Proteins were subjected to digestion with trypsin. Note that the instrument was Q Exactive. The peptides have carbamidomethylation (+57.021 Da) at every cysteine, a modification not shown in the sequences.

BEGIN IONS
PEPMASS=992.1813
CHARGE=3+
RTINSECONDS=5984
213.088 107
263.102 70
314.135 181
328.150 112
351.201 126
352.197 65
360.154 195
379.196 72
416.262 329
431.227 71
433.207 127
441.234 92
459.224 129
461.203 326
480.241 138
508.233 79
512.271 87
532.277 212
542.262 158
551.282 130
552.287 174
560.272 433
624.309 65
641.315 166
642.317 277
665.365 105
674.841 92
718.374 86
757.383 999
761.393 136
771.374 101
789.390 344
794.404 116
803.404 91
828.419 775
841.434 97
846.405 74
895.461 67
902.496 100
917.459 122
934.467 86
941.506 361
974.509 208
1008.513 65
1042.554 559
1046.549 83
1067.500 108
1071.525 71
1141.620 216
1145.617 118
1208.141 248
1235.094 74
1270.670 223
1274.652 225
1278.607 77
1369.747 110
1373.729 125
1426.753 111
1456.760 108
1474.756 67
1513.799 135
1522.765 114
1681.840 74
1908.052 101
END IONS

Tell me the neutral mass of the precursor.
The expression (m/z − 1.00728) × 3 evaluates to 2973.522 Da.

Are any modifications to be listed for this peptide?
The answer is no.

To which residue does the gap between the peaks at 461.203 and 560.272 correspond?
A gap of 99.069 fits valine (V), residue mass 99.068.

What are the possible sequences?
1. TPDFVPLCHPIALSGVEVTLAPEDAGLR - 99%

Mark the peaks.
{"internal-PD": 213.088, "internal-DF": 263.102, "b3+": 314.135, "internal-PDF": 360.154, "y7++": 379.196, "y4+": 416.262, "a4+": 433.207, "internal-PDFV": 459.224, "b4+": 461.203, "internal-PLCH": 508.233, "a5+": 532.277, "b5-H2O+": 542.262, "b5+": 560.272, "y6-H2O+": 642.317, "b12++": 674.841, "internal-PLCHPI": 718.374, "y7+": 757.383, "b15-H2O++": 794.404, "b15++": 803.404, "y8+": 828.419, "b17++": 917.459, "y9+": 941.506, "b19-H2O++": 1008.513, "y10+": 1042.554, "b9+": 1067.500, "y11+": 1141.620, "y23++": 1208.141, "y12+": 1270.670, "y14+": 1426.753, "y15+": 1513.799, "y19+": 1908.052}

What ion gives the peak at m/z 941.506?
m/z 941.506, ion y9+, the last 9 residues (LAPEDAGLR), charge 1+.

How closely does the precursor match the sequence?
m/z (calc) = 992.1829; error = -1.7 ppm.

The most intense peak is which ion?
The signal at m/z 757.383 is annotated y7+: the last 7 residues (PEDAGLR), charge 1+.

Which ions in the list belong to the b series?
b3, b4, b5, b9, b12, b15 and b17.